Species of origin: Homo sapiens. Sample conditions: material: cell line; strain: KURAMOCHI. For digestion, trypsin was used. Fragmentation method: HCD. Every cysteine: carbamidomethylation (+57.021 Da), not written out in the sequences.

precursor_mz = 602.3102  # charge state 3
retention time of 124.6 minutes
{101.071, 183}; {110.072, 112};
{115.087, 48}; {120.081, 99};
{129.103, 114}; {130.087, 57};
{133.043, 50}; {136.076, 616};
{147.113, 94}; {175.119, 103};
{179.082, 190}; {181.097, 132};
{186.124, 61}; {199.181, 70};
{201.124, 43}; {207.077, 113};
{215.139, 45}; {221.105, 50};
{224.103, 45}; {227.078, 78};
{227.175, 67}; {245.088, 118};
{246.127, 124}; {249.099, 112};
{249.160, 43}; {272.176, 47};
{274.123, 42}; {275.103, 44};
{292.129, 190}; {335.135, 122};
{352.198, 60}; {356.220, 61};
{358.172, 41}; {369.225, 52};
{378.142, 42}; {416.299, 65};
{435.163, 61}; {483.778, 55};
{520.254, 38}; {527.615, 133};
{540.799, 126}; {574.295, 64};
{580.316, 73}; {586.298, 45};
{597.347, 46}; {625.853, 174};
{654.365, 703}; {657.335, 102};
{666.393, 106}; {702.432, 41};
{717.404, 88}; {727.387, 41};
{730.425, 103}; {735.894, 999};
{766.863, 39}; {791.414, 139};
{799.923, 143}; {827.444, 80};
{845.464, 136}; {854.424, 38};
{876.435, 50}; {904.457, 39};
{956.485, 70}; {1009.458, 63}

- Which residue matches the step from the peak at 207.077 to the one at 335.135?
  Observed difference: 128.058. Matching residue: glutamine (Q). Residue mass: 128.059.

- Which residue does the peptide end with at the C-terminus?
  Arginine, i.e. R.

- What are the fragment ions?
  175.119 [y1]; 369.225 [y3]; 666.393 [y6]; 483.778 [y9^2]; 540.799 [y10^2]; 597.347 [y11^2]; 625.853 [y12^2]; 654.365 [y13^2]; 735.894 [y14^2]; 799.923 [y15^2]; 207.077 [b1]; 335.135 [b2]; 352.198 [y3-NH3]; 727.387 [y14-NH3^2]; 791.414 [y15-NH3^2]; 179.082 [a1]; 201.124 [internal VT]; 292.129 [internal QY]; 101.071 [immonium Q]; 136.076 [immonium Y]

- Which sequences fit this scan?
  (carb)-YQYGGLNSGRPVTPPR
Confidence in the match: firm

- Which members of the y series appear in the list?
  y1, y3, y6, y9, y10, y11, y12, y13, y14 and y15.

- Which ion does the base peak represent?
  m/z 735.894 is due to y14^2, that is, the last 14 residues (YGGLNSGRPVTPPR), charge 2+.

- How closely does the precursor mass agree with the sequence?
  Calculated m/z: 602.3078; error: +4.0 ppm.

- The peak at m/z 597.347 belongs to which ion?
  mz=597.347; ion=y11^2; description=the last 11 residues (LNSGRPVTPPR), charge 2+